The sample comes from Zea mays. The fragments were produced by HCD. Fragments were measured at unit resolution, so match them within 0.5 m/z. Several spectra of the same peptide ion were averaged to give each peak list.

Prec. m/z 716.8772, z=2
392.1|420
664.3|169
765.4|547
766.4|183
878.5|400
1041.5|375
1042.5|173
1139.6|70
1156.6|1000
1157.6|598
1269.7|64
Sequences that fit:
- YIDYLTNIYVR, probability 99%
Molecular formula: C68H101N15O19
Explained intensity: 100%
Cleavages seen: 6 of 10
Fragment annotation:
| m/z | ion |
|---|---|
| 664.3 | y5 |
| 765.4 | y6 +T |
| 878.5 | y7 +L |
| 1041.5 | y8 +Y |
| 1156.6 | y9 +D |
| 1269.7 | y10 +I |
| 392.1 | b3 +YID |
| 1139.6 | y9-NH3 |
| 766.4 | y6 13C |
| 1042.5 | y8 13C |
| 1157.6 | y9 13C |